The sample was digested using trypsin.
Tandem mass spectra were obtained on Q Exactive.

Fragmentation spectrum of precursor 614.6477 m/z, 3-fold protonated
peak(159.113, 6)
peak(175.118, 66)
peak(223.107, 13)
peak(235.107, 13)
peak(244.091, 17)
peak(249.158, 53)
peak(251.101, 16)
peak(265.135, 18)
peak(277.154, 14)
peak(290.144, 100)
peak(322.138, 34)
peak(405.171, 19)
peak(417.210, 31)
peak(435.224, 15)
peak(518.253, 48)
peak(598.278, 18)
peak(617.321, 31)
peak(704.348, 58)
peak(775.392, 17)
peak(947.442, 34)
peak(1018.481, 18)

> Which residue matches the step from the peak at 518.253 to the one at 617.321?
Here the gap is 99.068, a match for valine (V) with its residue mass of 99.068.

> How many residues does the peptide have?
Residue count: 17.

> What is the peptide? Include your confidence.
YISYALLAGDASVLDDR (confident, 99%)

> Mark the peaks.
175.118 y1 +R; 290.144 y2 +D; 405.171 y3 +D; 518.253 y4 +L; 617.321 y5 +V; 704.348 y6 +S; 775.392 y7 +A; 947.442 y9 +GD; 1018.481 y10 +A; 277.154 b2 +YI; 598.278 b5 +SYA; 249.158 a2; 223.107 internal SY-CO; 235.107 internal YA; 244.091 internal AGD; 251.101 internal SY; 322.138 internal SYA; 435.224 internal ISYA